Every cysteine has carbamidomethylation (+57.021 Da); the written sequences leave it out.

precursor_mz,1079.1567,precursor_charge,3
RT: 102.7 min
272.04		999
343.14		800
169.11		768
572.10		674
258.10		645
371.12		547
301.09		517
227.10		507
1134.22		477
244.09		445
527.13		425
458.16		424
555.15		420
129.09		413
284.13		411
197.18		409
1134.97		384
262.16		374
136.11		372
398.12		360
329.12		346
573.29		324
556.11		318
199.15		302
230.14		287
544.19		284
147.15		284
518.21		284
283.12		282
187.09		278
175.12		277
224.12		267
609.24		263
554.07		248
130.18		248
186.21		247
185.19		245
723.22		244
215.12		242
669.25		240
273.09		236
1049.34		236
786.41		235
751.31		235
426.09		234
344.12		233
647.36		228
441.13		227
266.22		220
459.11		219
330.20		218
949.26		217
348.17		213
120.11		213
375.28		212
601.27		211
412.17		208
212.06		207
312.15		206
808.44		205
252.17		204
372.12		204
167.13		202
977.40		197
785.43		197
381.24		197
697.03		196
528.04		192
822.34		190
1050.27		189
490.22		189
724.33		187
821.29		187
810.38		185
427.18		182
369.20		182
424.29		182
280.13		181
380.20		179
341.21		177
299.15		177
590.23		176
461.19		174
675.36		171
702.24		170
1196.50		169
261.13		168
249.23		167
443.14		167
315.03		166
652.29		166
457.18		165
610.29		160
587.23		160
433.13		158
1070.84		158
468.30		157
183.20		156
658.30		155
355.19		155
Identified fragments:
147.15 y1 +K
262.16 y2 +D
375.28 y3 +I
609.24 y5 +SF
821.29 y7 +PD
977.40 y8 +R
949.26 y15++
1134.22 y18++ +PCL
272.04 b2 +(pyro)-QC
343.14 b3 +A
458.16 b4 +D
572.10 b5 +N
669.25 b6 +P
808.44 b14++
129.09 y1-H2O
441.13 b4-NH3
555.15 b5-NH3
751.31 b7-NH3
244.09 a2
544.19 a5
120.11 immonium F
136.11 immonium Y
573.29 b5 isotope
Top hit: (pyro)-QCADNPVSNPCLFEYVYFARPDSFIDK - 99%
Chemical formula: C146H207N35O45S2; Matched intensity: 31%; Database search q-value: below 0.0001; Order not fixed by the main ion series: Q1-C2, V7-N9, P10-L12, F13-E14, Y15-A19, P21-D22, S23-F24

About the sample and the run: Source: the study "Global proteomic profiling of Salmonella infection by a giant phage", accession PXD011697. This one is from Salmonella phage SPN3US. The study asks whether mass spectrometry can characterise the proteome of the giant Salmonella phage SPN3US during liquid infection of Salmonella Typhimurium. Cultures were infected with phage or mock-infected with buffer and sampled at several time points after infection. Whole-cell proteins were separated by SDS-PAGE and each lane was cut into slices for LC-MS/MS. Experimental condition: material: cells; medium: M9CA medium with glucose. Proteins were digested with trypsin. Run on Orbitrap Fusion Lumos. Fragment m/z values are accurate only to about 0.5.